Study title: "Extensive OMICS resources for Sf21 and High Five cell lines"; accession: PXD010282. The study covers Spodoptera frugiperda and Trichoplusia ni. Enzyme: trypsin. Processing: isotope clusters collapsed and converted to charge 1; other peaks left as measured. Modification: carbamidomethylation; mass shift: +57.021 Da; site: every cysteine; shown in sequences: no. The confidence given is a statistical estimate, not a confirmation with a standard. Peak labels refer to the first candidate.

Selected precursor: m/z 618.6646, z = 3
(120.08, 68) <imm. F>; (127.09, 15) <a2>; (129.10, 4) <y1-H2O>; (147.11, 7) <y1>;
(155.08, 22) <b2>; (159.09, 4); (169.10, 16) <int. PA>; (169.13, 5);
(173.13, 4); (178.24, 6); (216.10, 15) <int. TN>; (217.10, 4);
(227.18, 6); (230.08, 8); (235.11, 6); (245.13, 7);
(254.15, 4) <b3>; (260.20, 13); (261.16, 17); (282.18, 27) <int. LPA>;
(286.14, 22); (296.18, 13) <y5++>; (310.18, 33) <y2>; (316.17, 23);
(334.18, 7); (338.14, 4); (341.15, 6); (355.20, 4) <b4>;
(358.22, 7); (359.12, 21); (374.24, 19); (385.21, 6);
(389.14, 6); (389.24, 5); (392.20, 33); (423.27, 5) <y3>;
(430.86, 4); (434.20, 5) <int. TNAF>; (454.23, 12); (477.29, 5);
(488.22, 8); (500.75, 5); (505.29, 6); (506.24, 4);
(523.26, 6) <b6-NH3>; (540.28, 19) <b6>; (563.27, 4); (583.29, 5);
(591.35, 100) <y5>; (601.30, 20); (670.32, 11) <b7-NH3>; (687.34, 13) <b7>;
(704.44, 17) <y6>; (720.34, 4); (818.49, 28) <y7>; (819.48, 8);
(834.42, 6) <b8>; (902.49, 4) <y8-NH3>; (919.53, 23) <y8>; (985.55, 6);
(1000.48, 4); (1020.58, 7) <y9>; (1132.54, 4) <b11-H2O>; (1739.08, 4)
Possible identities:
  GPVTNAFFTTNLPAIYK - 99%
Modified residues: none
Explained intensity: 58%
Bonds covered: 13 of 16
Protein: WD repeat-containing protein 18 (LOC113499888, A0A7E5W6N1)
Protein positions: 319-335
Neutral mass: 1852.972 Da
Residues whose order the peaks leave open: G1-P2, N5-A6, P13-A14